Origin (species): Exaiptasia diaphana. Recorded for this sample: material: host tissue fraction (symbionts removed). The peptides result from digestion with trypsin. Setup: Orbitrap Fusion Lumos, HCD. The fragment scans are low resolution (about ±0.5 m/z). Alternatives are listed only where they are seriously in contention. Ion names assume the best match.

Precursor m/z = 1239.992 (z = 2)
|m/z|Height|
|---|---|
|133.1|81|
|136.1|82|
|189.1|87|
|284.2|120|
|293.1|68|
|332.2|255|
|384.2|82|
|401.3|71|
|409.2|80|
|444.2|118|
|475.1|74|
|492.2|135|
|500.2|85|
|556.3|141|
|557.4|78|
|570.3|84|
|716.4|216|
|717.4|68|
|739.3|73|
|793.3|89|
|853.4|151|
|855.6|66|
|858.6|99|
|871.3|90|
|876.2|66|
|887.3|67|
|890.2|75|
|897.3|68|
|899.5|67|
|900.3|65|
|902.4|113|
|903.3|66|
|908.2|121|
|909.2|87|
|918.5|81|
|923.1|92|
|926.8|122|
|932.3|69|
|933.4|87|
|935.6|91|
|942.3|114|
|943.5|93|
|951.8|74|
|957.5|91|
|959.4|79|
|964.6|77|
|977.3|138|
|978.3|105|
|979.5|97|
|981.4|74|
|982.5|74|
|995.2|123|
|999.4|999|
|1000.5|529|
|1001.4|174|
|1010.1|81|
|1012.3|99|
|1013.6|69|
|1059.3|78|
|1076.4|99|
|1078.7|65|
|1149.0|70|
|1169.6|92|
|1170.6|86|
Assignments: y3 (409.2); y4 (556.3); y5 (716.4); y6 (902.4); y7 (999.4); y9 (1169.6); b2 (332.2); b3 (492.2); b5 (793.3); b6 (908.2); b7 (995.2); y7-H2O (981.4); b3-NH3 (475.1); b6-H2O (890.2); b7-H2O (977.3); b8-H2O (1076.4); y5 M+1 (717.4); y6 M+1 (903.3); b6 M+1 (909.2); y7 M+1 (1000.5); y9 M+1 (1170.6)
Ranked matches:
1) [Carbamidomethyl]-NC[Carbamidomethyl]C[Carbamidomethyl]WDDSVESGIPWC[Carbamidomethyl]FFDK (prob. 90%)
Modified residues: carbamidomethylation on the N-terminus, carbamidomethylation on C2, carbamidomethylation on C3 and carbamidomethylation on C15
Explained intensity: 49%
Bond coverage: 11 of 18
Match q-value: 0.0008
From protein: P-type domain-containing protein (A0A913Y570)
Species: Exaiptasia diaphana
Precursor neutral mass: 2477.969 Da
Residues whose order the peaks leave open: N1-C2, W4-D5, V8-S10, G11-I12, F17-K19